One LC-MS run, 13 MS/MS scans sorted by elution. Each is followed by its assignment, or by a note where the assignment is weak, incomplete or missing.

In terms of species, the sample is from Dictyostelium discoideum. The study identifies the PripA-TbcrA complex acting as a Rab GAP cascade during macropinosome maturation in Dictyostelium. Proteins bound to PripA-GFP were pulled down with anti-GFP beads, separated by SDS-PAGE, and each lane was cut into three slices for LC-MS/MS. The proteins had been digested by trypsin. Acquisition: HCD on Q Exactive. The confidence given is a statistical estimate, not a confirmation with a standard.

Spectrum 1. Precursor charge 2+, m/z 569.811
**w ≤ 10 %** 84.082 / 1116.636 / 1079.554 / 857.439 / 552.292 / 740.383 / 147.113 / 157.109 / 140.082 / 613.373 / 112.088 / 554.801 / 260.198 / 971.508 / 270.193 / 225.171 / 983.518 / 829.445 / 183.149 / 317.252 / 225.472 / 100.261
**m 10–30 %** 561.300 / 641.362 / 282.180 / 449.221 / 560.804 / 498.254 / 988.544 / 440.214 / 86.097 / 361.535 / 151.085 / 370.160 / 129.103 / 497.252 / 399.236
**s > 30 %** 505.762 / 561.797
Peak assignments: p-NH3++ isotope at 561.797 | p-NH3++ at 561.300 | b5 at 641.362 | p-H2O++ at 560.804 | y4 at 498.254 | b7++ at 440.214 | imm. L/I at 86.097 | y1-H2O at 129.103 | b3 at 399.236 | imm. K-NH3 at 84.082 | y6 at 740.383 | y1 at 147.113 | imm. R-NH3 at 112.088 | y2 at 260.198 | b2 at 270.193
Best match: RLEIESEIK, carrying a sodium ion in place of a proton (+21.982 Da) at an undetermined site
Chance of being right: 0.90

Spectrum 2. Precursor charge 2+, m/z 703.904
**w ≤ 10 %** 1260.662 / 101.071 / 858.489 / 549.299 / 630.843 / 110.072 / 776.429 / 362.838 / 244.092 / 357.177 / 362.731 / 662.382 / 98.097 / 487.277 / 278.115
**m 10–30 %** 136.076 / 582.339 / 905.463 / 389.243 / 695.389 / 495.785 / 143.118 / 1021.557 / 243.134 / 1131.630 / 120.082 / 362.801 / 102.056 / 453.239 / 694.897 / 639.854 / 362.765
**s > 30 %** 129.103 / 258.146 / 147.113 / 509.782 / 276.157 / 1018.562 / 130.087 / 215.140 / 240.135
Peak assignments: no ion series assigned
Best match: no reliable match

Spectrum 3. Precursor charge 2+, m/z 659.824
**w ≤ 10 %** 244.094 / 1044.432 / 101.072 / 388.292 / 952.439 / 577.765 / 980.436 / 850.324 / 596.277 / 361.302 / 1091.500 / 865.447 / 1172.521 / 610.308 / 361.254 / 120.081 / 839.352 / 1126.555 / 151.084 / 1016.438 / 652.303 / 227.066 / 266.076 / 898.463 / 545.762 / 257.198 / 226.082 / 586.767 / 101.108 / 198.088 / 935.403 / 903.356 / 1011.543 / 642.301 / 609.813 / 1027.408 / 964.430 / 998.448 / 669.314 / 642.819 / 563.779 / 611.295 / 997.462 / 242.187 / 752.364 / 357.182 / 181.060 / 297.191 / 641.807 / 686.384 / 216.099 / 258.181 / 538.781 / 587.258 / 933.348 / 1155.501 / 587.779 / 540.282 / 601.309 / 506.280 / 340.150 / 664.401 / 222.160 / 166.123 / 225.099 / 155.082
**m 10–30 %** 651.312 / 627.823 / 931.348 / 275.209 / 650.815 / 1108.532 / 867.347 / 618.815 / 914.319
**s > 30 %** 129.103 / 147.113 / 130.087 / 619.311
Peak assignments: y1-H2O at 129.103 | y1 at 147.113 | y1-NH3 at 130.087 | p-NH3++ at 651.312 | p-CH4SO++ at 627.823 | b7 at 931.348 | y2 at 275.209 | p-H2O++ at 650.815 | b9-CH4SO at 1108.532 | b7-CH4SO at 867.347 | b7-NH3 at 914.319 | b2 at 244.094 | b8 at 1044.432 | a1 at 101.072 | y3 at 388.292 | b9-H2O++ at 577.765 | b8-CH4SO at 980.436 | b9 at 1172.521 | imm. F at 120.081 | a8 at 1016.438 | b2-NH3 at 227.066 | y7-CH4SO at 898.463 | y2-H2O at 257.198 | b2-H2O at 226.082 | b9++ at 586.767 | imm. K at 101.108 | a7 at 903.356 | y8-CH4SO at 1011.543 | b8-NH3 at 1027.408 | internal-IK at 242.187 | b3 at 357.182 | y5 at 686.384 | a2 at 216.099 | y2-NH3 at 258.181 | b9-NH3 at 1155.501 | internal-FE[Cation:Na]IK at 540.282 | b3-NH3 at 340.150
Best match: QDLM[Oxidation]EFEIKK with a sodium ion in place of a proton (+21.982 Da); the site is not settled
Chance of being right: 0.90

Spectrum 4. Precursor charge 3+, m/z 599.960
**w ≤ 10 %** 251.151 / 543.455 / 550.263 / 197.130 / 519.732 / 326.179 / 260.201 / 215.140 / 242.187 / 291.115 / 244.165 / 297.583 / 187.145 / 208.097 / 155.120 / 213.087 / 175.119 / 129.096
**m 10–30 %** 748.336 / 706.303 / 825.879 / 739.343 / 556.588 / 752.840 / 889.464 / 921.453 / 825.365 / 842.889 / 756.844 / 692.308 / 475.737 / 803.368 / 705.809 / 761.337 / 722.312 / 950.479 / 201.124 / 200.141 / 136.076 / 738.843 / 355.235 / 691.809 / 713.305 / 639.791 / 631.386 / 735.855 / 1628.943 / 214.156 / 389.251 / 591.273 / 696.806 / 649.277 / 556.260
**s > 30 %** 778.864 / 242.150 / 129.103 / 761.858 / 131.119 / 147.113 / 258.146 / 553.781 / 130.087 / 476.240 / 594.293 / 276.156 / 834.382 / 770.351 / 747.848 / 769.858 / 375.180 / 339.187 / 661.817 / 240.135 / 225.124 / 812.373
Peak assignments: y13++ at 778.864 | b2 at 242.150 | y1-H2O at 129.103 | b13++ at 761.858 | y1 at 147.113 | y2-H2O at 258.146 | b9++ at 553.781 | y1-NH3 at 130.087 | y4 at 476.240 | y2 at 276.156 | y14-NH3++ at 834.382 | y13-NH3++ at 770.351 | y13-H2O++ at 769.858 | b11++ at 661.817 | b2-NH3 at 225.124 | y8 at 921.453 | y14++ at 842.889 | y6 at 692.308 | y12++ at 722.312 | b3 at 355.235 | a2 at 214.156 | y11-H2O++ at 649.277
Best match: LQLQLDQTKTDAEEK and a calcium ion in place of two protons (+37.947 Da), position not fixed by the fragments
Chance of being right: 0.90

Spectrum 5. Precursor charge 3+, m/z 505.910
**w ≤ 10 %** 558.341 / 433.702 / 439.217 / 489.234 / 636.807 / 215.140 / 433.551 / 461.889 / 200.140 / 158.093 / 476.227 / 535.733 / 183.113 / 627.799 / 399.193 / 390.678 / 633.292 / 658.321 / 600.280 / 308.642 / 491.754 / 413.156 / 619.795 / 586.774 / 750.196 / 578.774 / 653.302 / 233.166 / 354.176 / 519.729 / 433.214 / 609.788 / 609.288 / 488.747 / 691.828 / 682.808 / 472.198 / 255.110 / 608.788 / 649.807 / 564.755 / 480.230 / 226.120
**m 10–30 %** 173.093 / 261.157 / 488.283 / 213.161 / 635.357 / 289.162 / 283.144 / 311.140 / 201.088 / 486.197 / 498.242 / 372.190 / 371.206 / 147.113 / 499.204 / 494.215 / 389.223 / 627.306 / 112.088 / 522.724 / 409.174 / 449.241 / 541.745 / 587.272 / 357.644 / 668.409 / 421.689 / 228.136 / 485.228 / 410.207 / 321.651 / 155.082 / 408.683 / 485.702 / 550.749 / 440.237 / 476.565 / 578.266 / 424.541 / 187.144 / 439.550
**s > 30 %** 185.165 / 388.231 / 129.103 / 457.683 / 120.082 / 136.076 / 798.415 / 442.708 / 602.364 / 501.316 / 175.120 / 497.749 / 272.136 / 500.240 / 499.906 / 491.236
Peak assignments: y3 at 388.231 | b8++ at 457.683 | imm. F at 120.082 | y5 at 602.364 | y4 at 501.316 | y1 at 175.120 | y2-NH3 at 272.136 | p-NH3+++ at 500.240 | p-H2O+++ at 499.906 | a2 at 173.093 | y2 at 289.162 | b2 at 201.088 | b7-H2O++ at 372.190 | y3-NH3 at 371.206 | b9-H2O++ at 499.204 | imm. R-NH3 at 112.088 | y11+++ isotope at 439.550 | y11+++ at 439.217 | y1-NH3 at 158.093 | y9-H2O++ at 535.733 | y11++ at 658.321 | y10-NH3++ at 600.280 | y10++ 2nd isotope at 609.788 | y10++ isotope at 609.288 | y10++ at 608.788 | y11-NH3++ at 649.807 | b10++ at 564.755
Best match: AEVKFEGDTLVNR with a calcium ion in place of two protons (+37.947 Da) (unlocalised)
Chance of being right: 0.90

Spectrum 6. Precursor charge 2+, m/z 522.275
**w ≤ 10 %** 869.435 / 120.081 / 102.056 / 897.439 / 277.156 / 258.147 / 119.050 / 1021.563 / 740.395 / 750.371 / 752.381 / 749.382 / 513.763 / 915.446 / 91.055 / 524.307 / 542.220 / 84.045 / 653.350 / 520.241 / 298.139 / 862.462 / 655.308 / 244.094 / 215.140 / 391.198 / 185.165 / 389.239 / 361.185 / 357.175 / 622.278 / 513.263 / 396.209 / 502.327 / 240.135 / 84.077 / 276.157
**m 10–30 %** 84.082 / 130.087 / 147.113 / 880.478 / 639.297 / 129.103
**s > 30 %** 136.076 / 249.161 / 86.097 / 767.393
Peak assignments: imm. Y at 136.076 | a2 at 249.161 | imm. L/I at 86.097 | y6 at 767.393 | imm. K-NH3 at 84.082 | y1-NH3 at 130.087 | y1 at 147.113 | y7 at 880.478 | y1-H2O at 129.103 | a7 at 869.435 | imm. E at 102.056 | b7 at 897.439 | b2 at 277.156 | y2-H2O at 258.147 | y6-H2O at 749.382 | p-NH3++ at 513.763 | b4 at 542.220 | imm. E-H2O at 84.045 | y5 at 653.350 | y7-H2O at 862.462 | b5 at 655.308 | b3 at 391.198 | y3 at 389.239 | y4 at 502.327 | y2 at 276.157
Best match: YINELLEK and a sodium ion in place of a proton (+21.982 Da), position not fixed by the fragments
Chance of being right: 0.90

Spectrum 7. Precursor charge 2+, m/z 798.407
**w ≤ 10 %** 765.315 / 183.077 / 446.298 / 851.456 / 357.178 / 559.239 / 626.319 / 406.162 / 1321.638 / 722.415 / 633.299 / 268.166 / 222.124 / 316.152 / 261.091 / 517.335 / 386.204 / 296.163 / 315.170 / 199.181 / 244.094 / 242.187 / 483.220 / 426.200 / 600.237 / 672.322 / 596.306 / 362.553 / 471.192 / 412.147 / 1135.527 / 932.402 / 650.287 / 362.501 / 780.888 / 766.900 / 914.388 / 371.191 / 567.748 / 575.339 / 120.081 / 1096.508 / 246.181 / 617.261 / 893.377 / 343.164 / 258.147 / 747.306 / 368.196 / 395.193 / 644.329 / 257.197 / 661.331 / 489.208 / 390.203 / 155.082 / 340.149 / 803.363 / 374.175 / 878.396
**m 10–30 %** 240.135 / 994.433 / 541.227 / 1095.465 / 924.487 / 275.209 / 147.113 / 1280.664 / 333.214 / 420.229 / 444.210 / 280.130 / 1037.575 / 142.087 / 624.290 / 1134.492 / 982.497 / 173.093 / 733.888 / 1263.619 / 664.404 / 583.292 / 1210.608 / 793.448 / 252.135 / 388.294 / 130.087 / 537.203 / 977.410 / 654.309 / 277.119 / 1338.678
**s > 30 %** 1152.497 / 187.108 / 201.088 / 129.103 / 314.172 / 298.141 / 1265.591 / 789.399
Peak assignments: y1-H2O at 129.103 | b2-H2O at 298.141 | p-H2O++ at 789.399 | b4-H2O at 541.227 | y7 at 924.487 | y2 at 275.209 | y1 at 147.113 | y10 at 1280.664 | b3 at 444.210 | y8 at 1037.575 | y11++ at 733.888 | y10-NH3 at 1263.619 | y5 at 664.404 | y6 at 793.448 | y3 at 388.294 | y1-NH3 at 130.087 | internal-MEFE at 537.203 | b5-H2O at 654.309 | internal-QDL at 357.178 | b4 at 559.239 | internal-EFE at 406.162 | b2 at 316.152 | y4 at 517.335 | b3-H2O at 426.200 | b5 at 672.322 | b7 at 932.402 | b7-H2O at 914.388 | imm. F at 120.081 | a5 at 644.329 | y2-H2O at 257.197 | internal-FEI at 390.203 | b6 at 803.363 | internal-LME at 374.175
Best match: EK[Carboxymethyl]QDLMEFEIKK
Chance of being right: 0.60
Runners-up: something else, probability 0.40

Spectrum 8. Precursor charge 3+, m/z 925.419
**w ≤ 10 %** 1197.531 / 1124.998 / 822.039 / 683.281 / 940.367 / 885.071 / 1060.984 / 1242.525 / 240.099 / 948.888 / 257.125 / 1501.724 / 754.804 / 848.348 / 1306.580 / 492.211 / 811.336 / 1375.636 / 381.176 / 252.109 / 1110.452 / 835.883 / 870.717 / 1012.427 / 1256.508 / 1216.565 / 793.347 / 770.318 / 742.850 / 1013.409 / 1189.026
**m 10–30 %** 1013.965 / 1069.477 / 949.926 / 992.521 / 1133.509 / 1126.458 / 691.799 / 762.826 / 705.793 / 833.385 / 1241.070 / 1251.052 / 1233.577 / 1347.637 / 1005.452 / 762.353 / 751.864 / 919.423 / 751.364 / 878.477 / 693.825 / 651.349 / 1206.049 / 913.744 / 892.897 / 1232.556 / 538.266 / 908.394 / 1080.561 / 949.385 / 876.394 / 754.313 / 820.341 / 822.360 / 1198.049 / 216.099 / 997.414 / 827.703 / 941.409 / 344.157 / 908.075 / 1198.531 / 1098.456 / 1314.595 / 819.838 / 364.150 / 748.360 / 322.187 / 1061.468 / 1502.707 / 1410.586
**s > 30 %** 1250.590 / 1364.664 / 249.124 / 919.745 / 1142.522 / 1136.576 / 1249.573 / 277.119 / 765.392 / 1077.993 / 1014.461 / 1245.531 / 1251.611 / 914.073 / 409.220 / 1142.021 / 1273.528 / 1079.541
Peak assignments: no ion series assigned
Best match: unidentified

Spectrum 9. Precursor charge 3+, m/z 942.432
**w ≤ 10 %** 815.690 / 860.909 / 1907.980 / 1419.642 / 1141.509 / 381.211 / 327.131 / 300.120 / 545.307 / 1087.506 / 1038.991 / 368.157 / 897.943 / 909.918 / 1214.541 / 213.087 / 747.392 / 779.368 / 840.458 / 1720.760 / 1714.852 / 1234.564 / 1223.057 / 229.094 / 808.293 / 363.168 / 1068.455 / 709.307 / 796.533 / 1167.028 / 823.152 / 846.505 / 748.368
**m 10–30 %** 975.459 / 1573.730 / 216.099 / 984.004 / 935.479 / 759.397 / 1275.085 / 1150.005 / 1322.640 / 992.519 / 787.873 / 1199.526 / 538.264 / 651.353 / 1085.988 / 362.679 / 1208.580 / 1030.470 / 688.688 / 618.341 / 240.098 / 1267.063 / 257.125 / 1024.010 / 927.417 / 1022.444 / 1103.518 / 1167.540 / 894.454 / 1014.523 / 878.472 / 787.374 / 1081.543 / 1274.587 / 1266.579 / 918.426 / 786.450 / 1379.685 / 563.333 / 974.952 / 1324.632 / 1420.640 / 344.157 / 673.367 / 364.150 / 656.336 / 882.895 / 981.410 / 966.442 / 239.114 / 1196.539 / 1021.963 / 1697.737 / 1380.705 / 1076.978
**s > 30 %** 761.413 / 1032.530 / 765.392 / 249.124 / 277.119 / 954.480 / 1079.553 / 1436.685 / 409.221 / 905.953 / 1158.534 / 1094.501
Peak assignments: a2 at 249.124 | b2 at 277.119 | y3 at 409.221 | y19-H2O++ at 1158.534 | y18-H2O++ at 1094.501 | y16++ at 975.459 | y21++ at 1275.085 | y13++ at 787.873 | y4 at 538.264 | y5++ at 362.679 | y17-H2O++ at 1030.470 | y18++ at 1103.518 | y19++ at 1167.540 | y21-NH3++ at 1266.579 | y15++ at 918.426 | y12-NH3 at 1420.640 | b3 at 364.150 | y16-H2O++ at 966.442 | y12-H2O at 1419.642 | y15-NH3++ at 909.918 | y13-NH3++ at 779.368 | y20-NH3++ at 1223.057
Best match: FESQQQQNNFHNNGSNINWESFR
Chance of being right: 0.40
Runners-up: something else, probability 0.60

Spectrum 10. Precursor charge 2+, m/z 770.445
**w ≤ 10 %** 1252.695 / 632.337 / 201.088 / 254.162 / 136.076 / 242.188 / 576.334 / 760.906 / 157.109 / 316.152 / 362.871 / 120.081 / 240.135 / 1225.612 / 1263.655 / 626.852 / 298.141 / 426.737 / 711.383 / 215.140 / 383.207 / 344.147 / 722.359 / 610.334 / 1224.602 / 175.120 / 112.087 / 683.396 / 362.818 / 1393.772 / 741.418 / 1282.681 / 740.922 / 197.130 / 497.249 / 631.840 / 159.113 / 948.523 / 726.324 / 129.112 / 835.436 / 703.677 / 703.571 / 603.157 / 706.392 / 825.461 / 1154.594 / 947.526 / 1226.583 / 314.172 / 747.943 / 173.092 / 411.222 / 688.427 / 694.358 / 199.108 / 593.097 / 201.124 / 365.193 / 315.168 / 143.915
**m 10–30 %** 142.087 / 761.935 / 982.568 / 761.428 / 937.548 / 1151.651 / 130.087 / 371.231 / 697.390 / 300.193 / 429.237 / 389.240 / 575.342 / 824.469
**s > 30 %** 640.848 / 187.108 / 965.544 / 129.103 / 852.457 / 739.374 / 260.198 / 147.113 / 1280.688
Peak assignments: b10++ at 640.848 | b8 at 965.544 | y1-H2O at 129.103 | b7 at 852.457 | b6 at 739.374 | y2 at 260.198 | y1 at 147.113 | b10 at 1280.688 | p-NH3++ at 761.935 | a8 at 937.548 | b9 at 1151.651 | y1-NH3 at 130.087 | y3-H2O at 371.231 | b11++ at 697.390 | internal-LK[Carboxymethyl] at 300.193 | internal-LK[Carboxymethyl]E at 429.237 | y3 at 389.240 | y4 at 575.342 | a7 at 824.469 | a10 at 1252.695 | b10-NH3++ at 632.337 | b2 at 254.162 | y2-H2O at 242.188 | internal-K[Carboxymethyl]E at 316.152 | b10-NH3 at 1263.655 | internal-K[Carboxymethyl]E-H2O at 298.141 | b7++ at 426.737 | a6 at 711.383 | b3 at 383.207 | b5 at 610.334 | imm. R-NH3 at 112.087 | b11 at 1393.772 | b4 at 497.249 | b10-H2O++ at 631.840 | b8-NH3 at 948.523 | a1 at 129.112 | b7-NH3 at 835.436 | b8-H2O at 947.526 | internal-LK[Carboxymethyl]E-H2O at 411.222 | y5 at 688.427 | b3-H2O at 365.193
Best match: RPENLEILK[Carboxymethyl]EIK
Chance of being right: 0.75
Runners-up: something else, probability 0.25

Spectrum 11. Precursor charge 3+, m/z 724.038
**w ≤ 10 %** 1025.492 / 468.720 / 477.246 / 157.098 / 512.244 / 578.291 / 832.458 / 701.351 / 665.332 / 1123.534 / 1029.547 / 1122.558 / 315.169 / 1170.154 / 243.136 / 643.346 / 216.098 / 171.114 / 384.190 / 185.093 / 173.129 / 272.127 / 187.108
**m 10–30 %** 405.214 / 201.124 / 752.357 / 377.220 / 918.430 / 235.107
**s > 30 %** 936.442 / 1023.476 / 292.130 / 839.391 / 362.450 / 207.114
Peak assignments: y9 at 936.442 | y10 at 1023.476 | b3 at 292.130 | y8 at 839.391 | a2 at 207.114 | b4 at 405.214 | internal-LS at 201.124 | y7 at 752.357 | a4 at 377.220 | y9-H2O at 918.430 | b2 at 235.107 | y9++ at 468.720 | y4 at 477.246 | internal-SP-CO at 157.098 | y10++ at 512.244 | y5 at 578.291 | b9 at 832.458 | b8-H2O at 701.351 | y6 at 665.332 | b11-H2O at 1029.547 | y11 at 1122.558 | internal-SQV at 315.169 | internal-SQ at 216.098 | internal-GI at 171.114 | internal-SP at 185.093 | internal-LS-CO at 173.129 | internal-SPS at 272.127 | internal-VS at 187.108
Best match: SFGIIGSGLSQVSPSSSTSTNR as its M+1 isotope
Chance of being right: 0.99
Elemental formula: C90H149N27O35
Explained intensity: 87%

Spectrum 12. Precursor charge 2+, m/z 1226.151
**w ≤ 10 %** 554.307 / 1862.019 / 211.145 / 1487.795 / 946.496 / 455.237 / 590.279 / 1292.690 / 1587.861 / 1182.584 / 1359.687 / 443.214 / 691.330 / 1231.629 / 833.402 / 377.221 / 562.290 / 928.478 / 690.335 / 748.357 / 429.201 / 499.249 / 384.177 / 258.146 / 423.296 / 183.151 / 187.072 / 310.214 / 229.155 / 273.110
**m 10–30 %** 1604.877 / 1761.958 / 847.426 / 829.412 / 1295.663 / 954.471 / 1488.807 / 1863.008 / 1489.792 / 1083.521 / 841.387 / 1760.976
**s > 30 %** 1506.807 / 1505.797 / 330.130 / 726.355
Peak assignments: y14 isotope at 1506.807 | y14 at 1505.797 | b3 at 330.130 | y7 at 726.355 | y15 at 1604.877 | b8 at 847.426 | b8-H2O at 829.412 | y12 at 1295.663 | y9 at 954.471 | y18 isotope at 1863.008 | y10 at 1083.521 | y8 at 841.387 | y17 at 1760.976 | y5 at 554.307 | y18 at 1862.019 | internal-PI at 211.145 | y14-H2O at 1487.795 | b9 at 946.496 | y4 at 455.237 | b5 at 590.279 | y15-NH3 at 1587.861 | y11 at 1182.584 | b4 at 443.214 | b6 at 691.330 | a5 at 562.290 | b9-H2O at 928.478 | b7 at 748.357 | internal-TGV at 258.146 | internal-VPIL at 423.296 | internal-PI-CO at 183.151 | b2 at 187.072 | internal-VPI at 310.214 | internal-EE[Methyl] at 273.110
Best match: GEE[Methyl]LFTGVVPILVELDGDVNGHK
Chance of being right: 0.80
Runners-up: GE[Methyl]ELFTGVVPILVELDGDVNGHK, probability 0.05

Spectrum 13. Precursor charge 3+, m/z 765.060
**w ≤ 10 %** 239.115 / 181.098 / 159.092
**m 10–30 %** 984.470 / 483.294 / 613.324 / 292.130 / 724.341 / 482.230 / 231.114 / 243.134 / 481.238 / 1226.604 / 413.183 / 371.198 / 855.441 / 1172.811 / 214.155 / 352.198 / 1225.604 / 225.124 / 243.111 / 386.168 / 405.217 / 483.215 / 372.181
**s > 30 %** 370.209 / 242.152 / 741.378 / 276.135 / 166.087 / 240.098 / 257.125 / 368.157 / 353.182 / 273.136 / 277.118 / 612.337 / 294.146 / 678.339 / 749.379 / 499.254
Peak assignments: b3 at 370.209 | b2 at 242.152 | b6 at 741.378 | y2-H2O at 276.135 | y1 at 166.087 | internal-QQ at 257.125 | internal-EQQ-H2O at 368.157 | b3-NH3 at 353.182 | y2-NH3 at 277.118 | b5 at 612.337 | y2 at 294.146 | internal-QQIE at 499.254 | b4 at 483.294 | internal-YQ at 292.130 | internal-IE at 243.134 | b10 isotope at 1226.604 | a2 at 214.155 | b3-H2O at 352.198 | b10 at 1225.604 | b2-NH3 at 225.124 | internal-NQ at 243.111 | internal-EQQ at 386.168 | internal-QLY at 405.217
Best match: IQQIEELENQLEQQLYQF
Chance of being right: 0.90
Elemental formula: C102H157N25O35
Explained intensity: 68%